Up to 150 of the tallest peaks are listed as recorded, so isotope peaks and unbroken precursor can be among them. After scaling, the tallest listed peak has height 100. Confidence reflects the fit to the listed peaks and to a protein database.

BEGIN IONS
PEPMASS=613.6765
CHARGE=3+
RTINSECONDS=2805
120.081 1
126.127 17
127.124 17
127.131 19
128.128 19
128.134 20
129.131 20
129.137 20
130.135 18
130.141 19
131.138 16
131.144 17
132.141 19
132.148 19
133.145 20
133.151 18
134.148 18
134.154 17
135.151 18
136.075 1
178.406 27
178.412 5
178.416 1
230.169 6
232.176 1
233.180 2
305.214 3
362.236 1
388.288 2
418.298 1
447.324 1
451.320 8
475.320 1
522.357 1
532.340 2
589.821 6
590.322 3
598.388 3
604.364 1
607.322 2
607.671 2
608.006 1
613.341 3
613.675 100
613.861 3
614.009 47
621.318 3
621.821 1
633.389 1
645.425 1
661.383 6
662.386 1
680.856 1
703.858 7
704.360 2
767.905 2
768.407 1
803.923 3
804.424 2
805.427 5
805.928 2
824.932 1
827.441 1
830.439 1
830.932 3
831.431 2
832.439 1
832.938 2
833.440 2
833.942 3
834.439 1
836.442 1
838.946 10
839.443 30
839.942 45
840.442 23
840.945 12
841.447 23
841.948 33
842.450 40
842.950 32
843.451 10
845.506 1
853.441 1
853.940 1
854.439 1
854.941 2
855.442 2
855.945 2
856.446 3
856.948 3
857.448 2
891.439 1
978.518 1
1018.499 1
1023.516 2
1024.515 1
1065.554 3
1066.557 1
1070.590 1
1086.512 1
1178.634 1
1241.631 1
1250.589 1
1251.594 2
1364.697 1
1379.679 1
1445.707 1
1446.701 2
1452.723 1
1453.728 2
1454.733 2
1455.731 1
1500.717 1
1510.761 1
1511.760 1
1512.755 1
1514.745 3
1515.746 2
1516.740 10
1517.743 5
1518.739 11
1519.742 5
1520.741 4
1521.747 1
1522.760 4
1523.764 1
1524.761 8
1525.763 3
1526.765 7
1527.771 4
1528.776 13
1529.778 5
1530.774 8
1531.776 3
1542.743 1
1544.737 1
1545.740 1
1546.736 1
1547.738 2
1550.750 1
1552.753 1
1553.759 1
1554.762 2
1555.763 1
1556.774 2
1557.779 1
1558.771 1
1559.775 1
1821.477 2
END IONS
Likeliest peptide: (tmtpro)-GLGEISAASEFK(tmtpro) plus a sodium ion in place of a proton (+21.982 Da), site not determined, probability 40% or another sequence or form, probability 60%
Annotation:
- imm(F), 120.081
- reporter ion, 126.127
- reporter ion, 127.124
- reporter ion, 127.131
- reporter ion, 128.128
- reporter ion, 128.134
- reporter ion, 129.131
- reporter ion, 129.137
- reporter ion, 130.135
- reporter ion, 130.141
- reporter ion, 131.138
- reporter ion, 131.144
- reporter ion, 132.141
- reporter ion, 132.148
- reporter ion, 133.145
- reporter ion, 133.151
- reporter ion, 134.148
- reporter ion, 134.154
- reporter ion, 135.151
- cleaved tag, 305.214
- b1, 362.236
- a2, 447.324
- y1, 451.320
- b2, 475.320
- b3, 532.340
- y8^2, 589.821
- y8^2 M+1, 590.322
- y2, 598.388
- precursor-18^3, 607.671
- precursor-18^3 M+1, 608.006
- precursor^3, 613.675
- precursor^3 M+1, 614.009
- a4, 633.389
- b4, 661.383
- b4 M+1, 662.386
- y4, 836.442
- y6, 978.518
- y7, 1065.554
- y7 M+1, 1066.557
- y8, 1178.634
- b10, 1241.631
- y10, 1364.697

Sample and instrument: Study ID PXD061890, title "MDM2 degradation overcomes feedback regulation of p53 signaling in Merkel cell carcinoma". The sample was sourced from Homo sapiens. Cells lysed in 8 M urea/EPPS, reduced (TCEP), alkylated (iodoacetamide), methanol-chloroform precipitated, trypsin digested, TMT labelled and fractionated; analysed on Orbitrap Fusion Lumos. Enzyme used for proteolysis: trypsin. Fragmentation: HCD; instrument: Orbitrap Fusion Lumos.